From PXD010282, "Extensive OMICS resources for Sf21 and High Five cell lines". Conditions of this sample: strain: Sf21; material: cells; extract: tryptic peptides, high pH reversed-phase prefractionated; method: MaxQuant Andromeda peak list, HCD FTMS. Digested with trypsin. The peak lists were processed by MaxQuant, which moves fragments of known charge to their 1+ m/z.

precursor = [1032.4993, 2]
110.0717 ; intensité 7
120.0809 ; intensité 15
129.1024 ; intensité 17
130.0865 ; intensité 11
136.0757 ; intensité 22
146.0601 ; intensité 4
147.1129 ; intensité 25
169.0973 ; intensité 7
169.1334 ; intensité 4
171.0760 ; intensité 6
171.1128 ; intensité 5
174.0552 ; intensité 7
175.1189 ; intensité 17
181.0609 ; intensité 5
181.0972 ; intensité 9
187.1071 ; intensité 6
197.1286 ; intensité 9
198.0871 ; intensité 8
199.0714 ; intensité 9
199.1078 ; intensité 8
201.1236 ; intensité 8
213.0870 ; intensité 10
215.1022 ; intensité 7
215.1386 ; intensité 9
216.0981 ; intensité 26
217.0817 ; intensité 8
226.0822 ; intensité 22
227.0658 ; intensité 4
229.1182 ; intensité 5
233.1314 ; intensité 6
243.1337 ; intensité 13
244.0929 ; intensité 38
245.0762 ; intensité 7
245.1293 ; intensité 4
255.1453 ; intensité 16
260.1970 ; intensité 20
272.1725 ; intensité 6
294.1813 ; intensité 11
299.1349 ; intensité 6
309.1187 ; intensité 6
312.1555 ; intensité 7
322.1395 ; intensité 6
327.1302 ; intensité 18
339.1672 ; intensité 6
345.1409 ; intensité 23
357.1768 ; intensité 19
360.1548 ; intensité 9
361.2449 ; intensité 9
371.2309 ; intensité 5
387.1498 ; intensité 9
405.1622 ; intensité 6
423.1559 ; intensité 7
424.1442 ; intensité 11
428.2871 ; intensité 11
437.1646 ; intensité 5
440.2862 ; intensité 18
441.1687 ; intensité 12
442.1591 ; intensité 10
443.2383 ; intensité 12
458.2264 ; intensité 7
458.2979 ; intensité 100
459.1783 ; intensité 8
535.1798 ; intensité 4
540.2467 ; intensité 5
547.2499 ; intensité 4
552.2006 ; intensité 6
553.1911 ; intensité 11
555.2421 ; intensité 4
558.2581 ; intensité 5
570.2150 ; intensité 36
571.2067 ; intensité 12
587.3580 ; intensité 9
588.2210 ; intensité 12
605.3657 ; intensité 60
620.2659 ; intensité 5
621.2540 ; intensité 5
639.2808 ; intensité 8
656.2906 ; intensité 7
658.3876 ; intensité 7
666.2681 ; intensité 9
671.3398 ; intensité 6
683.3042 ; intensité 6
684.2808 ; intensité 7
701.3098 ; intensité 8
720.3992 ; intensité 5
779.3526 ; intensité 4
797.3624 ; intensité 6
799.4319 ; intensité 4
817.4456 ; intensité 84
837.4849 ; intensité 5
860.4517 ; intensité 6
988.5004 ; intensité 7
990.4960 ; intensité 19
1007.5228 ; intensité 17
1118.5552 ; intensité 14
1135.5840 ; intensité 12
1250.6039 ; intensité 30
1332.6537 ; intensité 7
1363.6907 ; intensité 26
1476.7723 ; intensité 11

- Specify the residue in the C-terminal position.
  The residue is lysine (K).

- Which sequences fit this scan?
  1. ENTNELLDQW[Trp->Kynurenin]PDFPTLK (strong, 90%)

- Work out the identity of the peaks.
  immonium F 120.0809, y1-18 129.1024, y1-17 130.0865, y1 147.1129, internal-PT-28 171.1128, internal-PT-18 181.0972, internal-TL-18 197.1286, internal-PT 199.1078, internal-LD-28 201.1236, internal-PD 213.0870, internal-TL 215.1386, a2 216.0981, b2-18 226.0822, b2-17 227.0658, internal-LD 229.1182, internal-EL 243.1337, b2 244.0929, internal-FP 245.1293, y2 260.1970, b3-18 327.1302, internal-NEL-18 339.1672, b3 345.1409, internal-NEL 357.1768, internal-PDF 360.1548, y3 361.2449, y4-18 440.2862, b4-18 441.1687, b4-17 442.1591, internal-TNEL 458.2264, y4 458.2979, internal-LDQW[Trp->Kynurenin] 547.2499, internal-PDFPT 558.2581, b5-18 570.2150, y5-18 587.3580, b5 588.2210, y5 605.3657, internal-PDFPTL 671.3398, b6-18 683.3042, b6-17 684.2808, b6 701.3098, y6 720.3992, b7-17 797.3624, y7-18 799.4319, y7 817.4456, y8-17 990.4960, y8 1007.5228, y9-17 1118.5552, y9 1135.5840, y10 1250.6039, y11 1363.6907, y12 1476.7723

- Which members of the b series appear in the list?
  b2, b3, b5 and b6.